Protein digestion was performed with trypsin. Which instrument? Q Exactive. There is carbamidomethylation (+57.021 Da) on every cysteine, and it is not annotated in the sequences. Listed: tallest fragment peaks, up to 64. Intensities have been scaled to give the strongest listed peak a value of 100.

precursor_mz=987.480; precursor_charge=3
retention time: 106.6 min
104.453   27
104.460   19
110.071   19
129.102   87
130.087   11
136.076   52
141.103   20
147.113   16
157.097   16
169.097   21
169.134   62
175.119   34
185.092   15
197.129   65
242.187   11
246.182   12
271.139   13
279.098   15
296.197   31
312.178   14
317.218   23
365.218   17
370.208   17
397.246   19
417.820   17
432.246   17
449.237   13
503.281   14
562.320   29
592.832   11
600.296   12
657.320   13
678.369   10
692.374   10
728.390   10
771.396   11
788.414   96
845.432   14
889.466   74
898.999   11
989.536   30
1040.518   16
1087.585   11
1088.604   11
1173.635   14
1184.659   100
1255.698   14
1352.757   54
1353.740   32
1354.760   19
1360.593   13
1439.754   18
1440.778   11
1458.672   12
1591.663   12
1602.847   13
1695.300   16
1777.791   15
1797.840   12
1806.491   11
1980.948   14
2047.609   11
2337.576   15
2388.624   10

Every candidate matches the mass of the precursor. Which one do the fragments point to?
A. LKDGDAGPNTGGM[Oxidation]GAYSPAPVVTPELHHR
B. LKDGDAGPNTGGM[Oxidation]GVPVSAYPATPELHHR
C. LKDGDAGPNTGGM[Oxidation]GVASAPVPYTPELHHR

A, namely LKDGDAGPNTGGM[Oxidation]GAYSPAPVVTPELHHR.

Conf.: 0.98
Interpreted peaks:
y10	1184.66
y6	788.41
y7	889.47
int PV	197.13
int PV-CO	169.13
y12	1352.76
imm Y	136.08
y1	175.12
int PVV	296.20
y4	562.32
int PA	169.10
int PA-CO	141.10
imm H	110.07
int PVVT	397.25
y13	1439.75
int PAPV	365.22
int SP-CO	157.10
int SP	185.09
y11	1255.70
y2	312.18
b7	657.32
y14	1602.85
y3	449.24
b6	600.30
b17-NH3	1591.66
y10++	592.83
b2	242.19
y6-NH3	771.40
y9	1087.59